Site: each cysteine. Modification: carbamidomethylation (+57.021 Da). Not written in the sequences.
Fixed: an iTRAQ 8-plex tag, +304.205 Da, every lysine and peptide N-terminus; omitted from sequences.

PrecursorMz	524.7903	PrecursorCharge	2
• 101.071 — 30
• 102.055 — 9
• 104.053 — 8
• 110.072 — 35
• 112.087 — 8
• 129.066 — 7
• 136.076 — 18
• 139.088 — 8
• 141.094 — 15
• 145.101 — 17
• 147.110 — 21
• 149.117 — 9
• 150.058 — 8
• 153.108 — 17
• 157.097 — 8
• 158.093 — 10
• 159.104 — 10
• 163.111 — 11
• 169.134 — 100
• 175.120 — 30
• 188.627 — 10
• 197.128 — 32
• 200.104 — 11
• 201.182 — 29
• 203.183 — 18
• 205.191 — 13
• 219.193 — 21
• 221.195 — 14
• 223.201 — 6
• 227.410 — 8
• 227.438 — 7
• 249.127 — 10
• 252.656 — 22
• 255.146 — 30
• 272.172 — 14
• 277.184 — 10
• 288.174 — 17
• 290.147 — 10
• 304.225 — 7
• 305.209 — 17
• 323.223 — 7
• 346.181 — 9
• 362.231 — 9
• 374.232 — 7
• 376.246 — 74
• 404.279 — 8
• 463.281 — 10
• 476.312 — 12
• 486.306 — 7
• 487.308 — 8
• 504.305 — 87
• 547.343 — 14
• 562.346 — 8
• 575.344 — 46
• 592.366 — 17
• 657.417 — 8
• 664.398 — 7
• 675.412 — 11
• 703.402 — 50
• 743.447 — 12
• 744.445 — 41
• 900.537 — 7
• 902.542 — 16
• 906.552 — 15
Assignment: AQAQPVM
Estimated confidence: 95%
Close rivals: -
Molecular formula: C38[13C]7H77N12[15N]O13S; Theoretical neutral mass: 1047.5690 Da; Error: -2.8 ppm; Protein: ATP synthase subunit b (ATP5PB, A0A8C2PBB6); Location: 283-289; Stretches of unproven order: none
Explained peaks: 150.06 y1, 249.13 y2, 346.18 y3, 376.25 b1, 504.31 b2, 575.34 b3, 703.40 b4, 486.31 b2-H2O, 476.31 a2, 547.34 a3, 675.41 a4, 101.07 Imm-Q, 104.05 Imm-M, 305.21 tag ion

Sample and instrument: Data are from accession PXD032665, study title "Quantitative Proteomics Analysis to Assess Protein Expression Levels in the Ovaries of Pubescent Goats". Sample origin: Capra hircus. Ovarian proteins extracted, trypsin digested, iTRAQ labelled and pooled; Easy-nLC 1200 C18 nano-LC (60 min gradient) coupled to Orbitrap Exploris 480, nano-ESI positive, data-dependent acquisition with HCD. The digestion used trypsin.